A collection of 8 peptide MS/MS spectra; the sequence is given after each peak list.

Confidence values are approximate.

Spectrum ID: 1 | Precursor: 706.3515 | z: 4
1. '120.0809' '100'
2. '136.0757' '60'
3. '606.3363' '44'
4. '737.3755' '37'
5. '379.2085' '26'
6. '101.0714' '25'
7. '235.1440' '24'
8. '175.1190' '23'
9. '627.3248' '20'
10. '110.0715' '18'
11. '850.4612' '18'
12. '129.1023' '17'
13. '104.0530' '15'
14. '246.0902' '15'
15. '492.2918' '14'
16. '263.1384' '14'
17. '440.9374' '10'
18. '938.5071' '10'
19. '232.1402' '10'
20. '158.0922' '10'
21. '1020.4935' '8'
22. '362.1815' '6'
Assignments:
imm F	120.0809
imm Y	136.0757
y_5	606.3363
y_6	737.3755
y_3	379.2085
imm Q	101.0714
a_2	235.1440
y_1	175.1190
imm H	110.0715
y_7	850.4612
imm M	104.0530
internal MN	246.0902
y_4	492.2918
b_2	263.1384
y_2	232.1402
y_1-17	158.0922
b_8	1020.4935
y_3-17	362.1815
Leading candidate: YVM(+15.99)FHLVNFKDGETFQLMNLFGR
Chance of being right: 90%
Theoretical neutral mass: 2821.3720 Da | Source protein: Alpha-2u globulin (Mup5, Q9JJI2) | Location: 119-141 | Organism: Rattus norvegicus

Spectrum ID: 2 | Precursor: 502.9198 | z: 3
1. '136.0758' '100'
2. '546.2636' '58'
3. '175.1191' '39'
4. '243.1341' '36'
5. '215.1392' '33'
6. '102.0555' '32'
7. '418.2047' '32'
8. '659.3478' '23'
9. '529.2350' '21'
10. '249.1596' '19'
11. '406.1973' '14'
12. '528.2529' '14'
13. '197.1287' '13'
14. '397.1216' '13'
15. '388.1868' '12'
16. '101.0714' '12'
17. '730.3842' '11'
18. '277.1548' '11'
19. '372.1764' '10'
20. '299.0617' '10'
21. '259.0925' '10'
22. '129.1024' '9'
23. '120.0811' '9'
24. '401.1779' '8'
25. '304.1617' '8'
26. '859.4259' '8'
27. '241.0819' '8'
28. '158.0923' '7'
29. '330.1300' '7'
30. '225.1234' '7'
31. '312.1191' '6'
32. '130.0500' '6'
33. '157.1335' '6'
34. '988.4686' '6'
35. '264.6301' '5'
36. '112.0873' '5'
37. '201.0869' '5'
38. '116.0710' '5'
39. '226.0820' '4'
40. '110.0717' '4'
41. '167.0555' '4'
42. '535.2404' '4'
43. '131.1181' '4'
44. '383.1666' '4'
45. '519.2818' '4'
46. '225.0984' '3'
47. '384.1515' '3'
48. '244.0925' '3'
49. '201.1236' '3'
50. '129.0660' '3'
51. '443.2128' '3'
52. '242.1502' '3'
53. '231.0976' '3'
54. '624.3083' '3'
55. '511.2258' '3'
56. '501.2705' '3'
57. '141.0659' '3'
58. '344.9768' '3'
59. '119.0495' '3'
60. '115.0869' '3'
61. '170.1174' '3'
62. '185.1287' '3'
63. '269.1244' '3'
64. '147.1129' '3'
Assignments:
imm Y	136.0758
y_4	546.2636
y_1	175.1191
b_2	243.1341
a_2	215.1392
a_1	102.0555
y_3	418.2047
y_5	659.3478
y_4-17	529.2350
internal LY-28	249.1596
b_3	406.1973
y_4-18	528.2529
b_3-18	388.1868
imm Q	101.0714
y_6	730.3842
internal LY	277.1548
internal LEE	372.1764
internal EE	259.0925
y_3-17	401.1779
y_2	304.1617
y_7	859.4259
internal EE-18	241.0819
y_1-17	158.0923
internal EEA	330.1300
b_2-18	225.1234
internal EEA-18	312.1191
internal AL-28	157.1335
y_8	988.4686
y_4-18^2	264.6301
imm R-17	112.0873
internal EA	201.0869
internal NE-18	226.0820
internal YLEE	535.2404
b_4	519.2818
internal NE	244.0925
internal LEEA	443.2128
internal LQ	242.1502
internal EE-28	231.0976
b_4-18	501.2705
internal AL	185.1287
Leading candidate: ELYLEEALQNER
Chance of being right: 99%
Theoretical neutral mass: 1505.7362 Da | Source protein: Ethylmalonyl-CoA decarboxylase (Echdc1, Q6AYG5) | Location: 264-275 | Organism: Rattus norvegicus

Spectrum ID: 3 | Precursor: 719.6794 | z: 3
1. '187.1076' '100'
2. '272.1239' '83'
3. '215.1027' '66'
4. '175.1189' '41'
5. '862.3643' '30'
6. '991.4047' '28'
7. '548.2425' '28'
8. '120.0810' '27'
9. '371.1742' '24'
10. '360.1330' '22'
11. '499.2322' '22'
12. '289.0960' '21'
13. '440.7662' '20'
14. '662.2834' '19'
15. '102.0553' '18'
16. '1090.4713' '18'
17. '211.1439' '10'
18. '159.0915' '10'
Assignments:
a_2	187.1076
b_3	272.1239
b_2	215.1027
y_1	175.1189
y_8	862.3643
y_9	991.4047
y_5	548.2425
internal PLC(+57.02)	371.1742
internal C(+57.02)QA	360.1330
internal PLC(+57.02)Q	499.2322
internal C(+57.02)Q	289.0960
y_6	662.2834
imm E	102.0553
y_10	1090.4713
internal LP	211.1439
Leading candidate: DVGLPLC(+57.02)QALVEAENGNSDR
Chance of being right: 90%
Theoretical neutral mass: 2156.0168 Da

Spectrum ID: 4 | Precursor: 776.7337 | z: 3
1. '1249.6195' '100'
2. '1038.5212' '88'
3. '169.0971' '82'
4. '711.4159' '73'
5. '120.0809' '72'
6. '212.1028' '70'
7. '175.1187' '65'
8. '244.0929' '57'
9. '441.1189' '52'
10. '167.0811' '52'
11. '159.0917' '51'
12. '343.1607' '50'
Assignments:
y_10	1249.6195
y_8	1038.5212
internal PA	169.0971
y_5	711.4159
imm F	120.0809
internal PN	212.1028
y_1	175.1187
b_2	244.0929
b_3	343.1607
Leading candidate: ENVQDVLPALPNPDDYFLLR
Chance of being right: 90%
Theoretical neutral mass: 2327.1798 Da

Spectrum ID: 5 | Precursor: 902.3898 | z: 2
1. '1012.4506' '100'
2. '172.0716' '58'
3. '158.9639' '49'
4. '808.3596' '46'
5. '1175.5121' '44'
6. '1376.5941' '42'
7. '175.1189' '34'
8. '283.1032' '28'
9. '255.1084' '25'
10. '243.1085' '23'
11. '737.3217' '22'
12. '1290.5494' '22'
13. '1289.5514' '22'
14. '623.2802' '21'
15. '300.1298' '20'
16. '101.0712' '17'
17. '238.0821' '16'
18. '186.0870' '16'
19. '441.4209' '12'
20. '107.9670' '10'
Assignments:
y_9	1012.4506
b_2	172.0716
y_7	808.3596
y_10	1175.5121
y_12	1376.5941
y_1	175.1189
b_4-17	283.1032
b_3	243.1085
y_6	737.3217
y_11 M+1	1290.5494
y_11	1289.5514
y_5	623.2802
b_4	300.1298
imm Q	101.0712
internal NA	186.0870
Leading candidate: GNAGQSNYGFANSTMER
Chance of being right: 99%
Theoretical neutral mass: 1802.7642 Da | Source protein: Fatty acid synthase (Fasn, P12785) | Location: 2021-2037 | Organism: Rattus norvegicus

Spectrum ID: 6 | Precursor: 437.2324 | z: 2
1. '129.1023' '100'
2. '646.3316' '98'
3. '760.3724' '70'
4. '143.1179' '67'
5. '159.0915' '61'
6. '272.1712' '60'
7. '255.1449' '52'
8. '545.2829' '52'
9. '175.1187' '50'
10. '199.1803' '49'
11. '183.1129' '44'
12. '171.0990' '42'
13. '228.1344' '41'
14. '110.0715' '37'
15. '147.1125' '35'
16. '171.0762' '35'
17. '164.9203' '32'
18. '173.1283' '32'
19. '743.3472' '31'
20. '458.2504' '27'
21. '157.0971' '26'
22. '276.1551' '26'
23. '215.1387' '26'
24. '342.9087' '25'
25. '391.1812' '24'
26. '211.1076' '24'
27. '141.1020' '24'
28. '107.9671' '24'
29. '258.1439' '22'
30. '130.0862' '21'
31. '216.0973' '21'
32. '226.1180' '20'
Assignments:
y_5	646.3316
y_6	760.3724
imm W	159.0915
y_2	272.1712
y_2-17	255.1449
y_4	545.2829
y_1	175.1187
b_2	228.1344
y_6-17	743.3472
y_3	458.2504
b_2-17	211.1076
internal NT	216.0973
Leading candidate: LNTSWPR
Chance of being right: 99%
Theoretical neutral mass: 872.4505 Da

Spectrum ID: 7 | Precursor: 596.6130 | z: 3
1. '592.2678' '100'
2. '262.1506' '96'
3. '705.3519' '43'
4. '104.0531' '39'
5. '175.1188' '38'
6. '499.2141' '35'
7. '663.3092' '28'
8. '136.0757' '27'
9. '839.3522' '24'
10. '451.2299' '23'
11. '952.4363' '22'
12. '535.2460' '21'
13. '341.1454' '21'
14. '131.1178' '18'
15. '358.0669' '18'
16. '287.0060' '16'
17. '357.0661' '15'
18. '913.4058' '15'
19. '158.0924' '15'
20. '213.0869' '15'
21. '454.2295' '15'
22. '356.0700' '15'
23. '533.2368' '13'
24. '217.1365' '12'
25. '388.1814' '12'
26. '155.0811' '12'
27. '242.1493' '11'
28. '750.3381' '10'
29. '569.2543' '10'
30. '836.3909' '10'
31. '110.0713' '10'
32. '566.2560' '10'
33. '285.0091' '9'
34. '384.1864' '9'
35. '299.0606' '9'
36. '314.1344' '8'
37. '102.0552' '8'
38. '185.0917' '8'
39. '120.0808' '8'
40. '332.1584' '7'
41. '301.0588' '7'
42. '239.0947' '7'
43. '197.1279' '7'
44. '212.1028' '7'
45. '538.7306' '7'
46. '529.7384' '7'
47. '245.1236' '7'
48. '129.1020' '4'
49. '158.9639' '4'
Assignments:
y_6	592.2678
y_2	262.1506
y_7	705.3519
imm M	104.0531
y_1	175.1188
b_5	499.2141
b_9	839.3522
b_10	952.4363
y_5	535.2460
internal PGGE	341.1454
y_1-17	158.0924
b_2	213.0869
internal PGGEL	454.2295
internal PG	155.0811
y_8	836.3909
internal PTGQ	384.1864
b_3	314.1344
imm E	102.0552
a_2	185.0917
internal PGG	212.1028
y_2-17	245.1236
Leading candidate: DPTGQPGGELMLGGTDSR
Chance of being right: 99%
Theoretical neutral mass: 1786.8156 Da | Source protein: Cathepsin D (Ctsd, P24268) | Location: 231-248 | Organism: Rattus norvegicus

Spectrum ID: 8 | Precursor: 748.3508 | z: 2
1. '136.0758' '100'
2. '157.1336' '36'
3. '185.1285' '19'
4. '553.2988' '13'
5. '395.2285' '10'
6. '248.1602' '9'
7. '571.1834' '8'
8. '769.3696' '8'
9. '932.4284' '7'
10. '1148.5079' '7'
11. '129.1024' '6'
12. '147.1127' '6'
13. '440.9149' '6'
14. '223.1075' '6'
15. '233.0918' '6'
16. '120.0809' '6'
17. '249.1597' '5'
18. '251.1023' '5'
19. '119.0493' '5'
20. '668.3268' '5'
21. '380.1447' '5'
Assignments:
imm Y	136.0758
a_2	157.1336
b_2	185.1285
y_5	553.2988
y_3	395.2285
y_2	248.1602
y_7	769.3696
y_8	932.4284
y_10	1148.5079
y_1-18	129.1024
y_1	147.1127
internal YS-28	223.1075
internal YS-18	233.0918
imm F	120.0809
internal YS	251.1023
y_6	668.3268
internal YSE	380.1447
Leading candidate: ALYSEYTDGTFTK
Chance of being right: 99%
Theoretical neutral mass: 1494.6878 Da | Source protein: Ceruloplasmin (Cp, P13635) | Location: 70-82 | Organism: Rattus norvegicus

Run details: Origin (species): Rattus norvegicus. Digest: trypsin.